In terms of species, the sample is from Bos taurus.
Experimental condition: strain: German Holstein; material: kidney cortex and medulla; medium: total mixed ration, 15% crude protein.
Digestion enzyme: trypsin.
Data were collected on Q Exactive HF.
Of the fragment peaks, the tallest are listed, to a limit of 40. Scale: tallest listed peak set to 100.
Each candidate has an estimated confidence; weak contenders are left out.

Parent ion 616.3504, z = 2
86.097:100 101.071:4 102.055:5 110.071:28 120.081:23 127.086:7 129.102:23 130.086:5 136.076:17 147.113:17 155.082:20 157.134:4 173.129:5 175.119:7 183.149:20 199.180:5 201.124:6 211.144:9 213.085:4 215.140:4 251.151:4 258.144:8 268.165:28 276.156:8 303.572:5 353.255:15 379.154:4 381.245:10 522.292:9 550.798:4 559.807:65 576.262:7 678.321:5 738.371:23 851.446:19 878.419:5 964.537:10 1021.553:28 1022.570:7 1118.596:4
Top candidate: LPGLLSEFVEK
Estimated confidence: confident
Formula: C58H94N12O17
Calculated monoisotopic mass: 1230.6860 Da
From protein: FAST kinase domain-containing protein 4 (TBRG4, Q3SZK4)
Protein positions: 50-60
Measured neutral mass: 1230.686 Da
Peak identities:
147.11: y1+
276.16: y2+
522.29: y4+
738.37: y6+
851.45: y7+
964.54: y8+
1021.55: y9+
1118.60: y10+
559.81: y10++
211.14: b2+
268.17: b3+
381.25: b4+
129.10: y1-H2O+
130.09: y1-NH3+
258.14: y2-H2O+
550.80: y10-H2O++
183.15: a2+
353.26: a4+
127.09: internal-PG-CO
155.08: internal-PG
173.13: internal-LS-CO
201.12: internal-LS
86.10: L/I immonium
102.06: E immonium
120.08: F immonium